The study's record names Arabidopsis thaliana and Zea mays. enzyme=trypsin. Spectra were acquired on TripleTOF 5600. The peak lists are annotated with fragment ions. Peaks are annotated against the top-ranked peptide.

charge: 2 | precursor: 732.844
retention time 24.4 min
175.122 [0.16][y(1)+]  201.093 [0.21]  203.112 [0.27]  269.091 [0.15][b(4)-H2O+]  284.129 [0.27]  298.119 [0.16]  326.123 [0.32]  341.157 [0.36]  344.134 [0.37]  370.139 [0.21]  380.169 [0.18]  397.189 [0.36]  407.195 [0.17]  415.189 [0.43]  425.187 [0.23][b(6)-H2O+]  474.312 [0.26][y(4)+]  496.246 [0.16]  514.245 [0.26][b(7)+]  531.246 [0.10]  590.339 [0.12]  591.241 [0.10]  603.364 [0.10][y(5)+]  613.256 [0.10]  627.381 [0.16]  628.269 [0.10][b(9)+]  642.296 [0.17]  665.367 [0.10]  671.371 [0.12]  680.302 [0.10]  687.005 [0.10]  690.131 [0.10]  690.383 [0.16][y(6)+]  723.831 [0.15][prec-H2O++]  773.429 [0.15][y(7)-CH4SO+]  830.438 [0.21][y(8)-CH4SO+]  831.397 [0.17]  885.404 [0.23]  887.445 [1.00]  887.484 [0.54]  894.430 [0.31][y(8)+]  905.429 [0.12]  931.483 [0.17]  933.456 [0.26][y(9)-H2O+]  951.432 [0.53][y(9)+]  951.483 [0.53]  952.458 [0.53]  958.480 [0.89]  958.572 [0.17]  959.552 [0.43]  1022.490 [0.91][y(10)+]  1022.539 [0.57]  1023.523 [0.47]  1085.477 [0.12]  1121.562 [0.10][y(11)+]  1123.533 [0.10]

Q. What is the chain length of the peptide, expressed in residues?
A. Residue count: 16.

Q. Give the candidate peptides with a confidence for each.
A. DGGGGVAGGM(ox)SESVLR - confident, 99%

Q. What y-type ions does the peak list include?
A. y1, y4, y5, y6, y8, y9, y10 and y11.

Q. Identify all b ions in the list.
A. b7 and b9.